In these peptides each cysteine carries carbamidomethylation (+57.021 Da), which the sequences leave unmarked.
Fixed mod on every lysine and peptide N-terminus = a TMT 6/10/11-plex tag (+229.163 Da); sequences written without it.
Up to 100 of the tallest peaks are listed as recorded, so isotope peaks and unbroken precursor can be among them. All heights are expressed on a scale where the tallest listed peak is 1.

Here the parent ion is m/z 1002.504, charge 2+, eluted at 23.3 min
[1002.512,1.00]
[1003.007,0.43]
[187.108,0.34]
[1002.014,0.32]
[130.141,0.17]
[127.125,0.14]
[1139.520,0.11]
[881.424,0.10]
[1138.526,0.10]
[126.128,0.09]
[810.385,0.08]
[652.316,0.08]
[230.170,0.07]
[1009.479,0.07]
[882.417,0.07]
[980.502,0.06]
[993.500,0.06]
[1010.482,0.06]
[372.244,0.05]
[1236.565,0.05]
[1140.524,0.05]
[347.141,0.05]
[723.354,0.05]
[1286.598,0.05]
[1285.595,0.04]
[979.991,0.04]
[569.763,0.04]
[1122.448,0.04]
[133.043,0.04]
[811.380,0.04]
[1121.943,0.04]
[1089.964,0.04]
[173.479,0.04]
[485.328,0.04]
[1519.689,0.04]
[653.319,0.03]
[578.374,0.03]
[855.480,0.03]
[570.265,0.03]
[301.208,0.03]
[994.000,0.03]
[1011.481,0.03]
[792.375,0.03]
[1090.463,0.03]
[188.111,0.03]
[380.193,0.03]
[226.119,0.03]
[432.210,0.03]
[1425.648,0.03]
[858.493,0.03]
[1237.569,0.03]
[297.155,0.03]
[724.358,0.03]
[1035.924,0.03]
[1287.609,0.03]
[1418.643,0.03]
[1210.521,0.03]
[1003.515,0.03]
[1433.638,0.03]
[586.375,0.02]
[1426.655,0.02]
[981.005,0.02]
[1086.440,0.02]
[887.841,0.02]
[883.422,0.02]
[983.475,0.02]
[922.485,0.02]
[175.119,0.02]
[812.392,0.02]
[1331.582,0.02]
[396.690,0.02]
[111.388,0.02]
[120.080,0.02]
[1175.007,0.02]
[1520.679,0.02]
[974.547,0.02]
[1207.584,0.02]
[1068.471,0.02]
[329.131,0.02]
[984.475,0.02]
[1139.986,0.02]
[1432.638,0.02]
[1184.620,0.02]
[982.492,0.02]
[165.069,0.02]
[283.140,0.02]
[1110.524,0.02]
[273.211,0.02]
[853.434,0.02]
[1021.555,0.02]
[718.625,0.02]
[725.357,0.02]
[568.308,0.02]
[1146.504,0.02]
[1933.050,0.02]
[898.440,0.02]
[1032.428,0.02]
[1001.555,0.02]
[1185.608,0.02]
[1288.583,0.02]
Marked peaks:
| m/z | ion |
|---|---|
| 175.119 | y1 |
| 983.475 | y8 |
| 1418.643 | y12 |
| 1519.689 | y13 |
| 301.208 | b1 |
| 372.244 | b2 |
| 485.328 | b3 |
| 586.375 | b4 |
| 858.493 | b7 |
| 1021.555 | b8 |
| 273.211 | a1 |
| 993.500 | p-H2O^2 |
| 1002.512 | p^2 |
| 133.043 | imm(C(cam)) |
| 230.170 | tag ion |
| 126.128 | tag reporter |
| 127.125 | tag reporter |
| 130.141 | tag reporter |
| 984.475 | y8+i |
| 994.000 | p-H2O^2+i |
| 1003.007 | p^2+i |
| 1003.515 | p^2+2i |
| 1520.679 | y13+i |
Interpretation: AALTSGQYGELVYCSR
How sure: high, 90%
Modified residues: only the fixed ones
Elemental formula: C84[13C]4H139N22[15N]O28S
Calculated mass: 2002.9985 Da
Bonds covered: 7 of 15
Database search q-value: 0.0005
Protein match: CSC1/OSCA1-like cytosolic domain-containing protein (CHLRE_12g533900v5, A0A2K3D4Z7)

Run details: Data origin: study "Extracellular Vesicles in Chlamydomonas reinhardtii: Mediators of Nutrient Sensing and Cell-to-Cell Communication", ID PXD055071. Organism(s): Chlamydomonas reinhardtii. The sample: material: extracellular vesicles from culture medium. Digestion protease: trypsin. Fragmentation was carried out by HCD, with Orbitrap Fusion as the instrument.